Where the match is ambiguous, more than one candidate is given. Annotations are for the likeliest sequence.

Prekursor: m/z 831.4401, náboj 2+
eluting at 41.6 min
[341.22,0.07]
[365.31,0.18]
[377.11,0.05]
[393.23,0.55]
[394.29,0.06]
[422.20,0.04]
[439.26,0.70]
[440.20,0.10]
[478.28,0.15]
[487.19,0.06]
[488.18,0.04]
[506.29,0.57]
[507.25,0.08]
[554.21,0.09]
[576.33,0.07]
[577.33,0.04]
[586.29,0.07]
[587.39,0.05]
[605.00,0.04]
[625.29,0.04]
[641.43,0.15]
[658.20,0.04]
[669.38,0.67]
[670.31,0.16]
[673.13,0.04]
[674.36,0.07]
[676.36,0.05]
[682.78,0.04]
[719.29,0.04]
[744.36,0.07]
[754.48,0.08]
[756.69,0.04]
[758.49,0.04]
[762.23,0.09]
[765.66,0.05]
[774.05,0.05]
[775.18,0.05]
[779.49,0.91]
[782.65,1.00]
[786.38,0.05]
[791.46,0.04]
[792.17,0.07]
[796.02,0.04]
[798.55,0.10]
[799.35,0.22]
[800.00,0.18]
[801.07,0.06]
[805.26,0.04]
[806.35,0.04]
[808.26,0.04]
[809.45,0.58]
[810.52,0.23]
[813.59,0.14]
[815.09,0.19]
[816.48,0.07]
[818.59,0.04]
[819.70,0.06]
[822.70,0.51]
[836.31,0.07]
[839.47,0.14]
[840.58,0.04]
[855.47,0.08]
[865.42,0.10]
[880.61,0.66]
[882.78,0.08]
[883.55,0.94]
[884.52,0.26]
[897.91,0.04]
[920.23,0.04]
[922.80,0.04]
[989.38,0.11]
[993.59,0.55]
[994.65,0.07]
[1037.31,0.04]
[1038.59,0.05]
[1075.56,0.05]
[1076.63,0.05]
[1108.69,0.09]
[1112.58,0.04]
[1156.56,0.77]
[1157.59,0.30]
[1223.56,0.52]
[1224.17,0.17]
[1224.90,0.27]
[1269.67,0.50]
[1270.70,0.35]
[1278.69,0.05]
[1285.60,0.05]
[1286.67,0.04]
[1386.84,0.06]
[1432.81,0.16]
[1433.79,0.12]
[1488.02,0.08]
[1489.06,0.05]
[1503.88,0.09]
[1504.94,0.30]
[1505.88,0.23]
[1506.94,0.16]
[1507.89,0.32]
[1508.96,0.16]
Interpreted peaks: 439.26 (y3 +YTR), 554.21 (y4 +D), 779.49 (y6 +PQ), 880.61 (y7 +T), 993.59 (y8 +L), 1156.56 (y9 +Y), 1269.67 (y10 +L), 393.23 (b1 +(tmt)-Y), 506.29 (b2 +L), 669.38 (b3 +Y), 782.65 (b4 +L), 883.55 (b5 +T), 1108.69 (b7 +PQ), 1223.56 (b8 +D), 1386.84 (b9 +Y), 422.20 (y3-NH3), 365.31 (a1), 478.28 (a2), 641.43 (a3), 754.48 (a4), 822.70 (parent-H2O++), 394.29 (b1 isotope), 440.20 (y3 isotope), 507.25 (b2 isotope), 670.31 (b3 isotope), 884.52 (b5 isotope), 994.65 (y8 isotope), 1157.59 (y9 isotope), 1270.70 (y10 isotope)
Top candidate: (tmt)-YLYLTPQDYTR - 99%
Mods: a TMT 6/10/11-plex tag on the N-terminus | Monoisotopic mass: 1660.8664 Da | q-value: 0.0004 | From protein: Acetyl-CoA carboxylase 2 (ACACB, O00763) | Location: 1861-1871 | Species: Homo sapiens | Measured neutral mass: 1660.866 Da | Order not shown by the fragments: P6-Q7, T10-R11

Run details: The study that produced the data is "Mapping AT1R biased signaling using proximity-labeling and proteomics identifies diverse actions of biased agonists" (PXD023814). Sample origin: Homo sapiens. The sample: material: cells (streptavidin-enriched proximity-labeled proteins); genotype: doxycycline-inducible AT1R-APEX overexpression; extract: biotin-streptavidin enrichment; method: TMT multiplexed labeling, Orbitrap. Protease for the digest: trypsin. Note that fragmentation was by CID. Fragment tolerance: 0.5 m/z.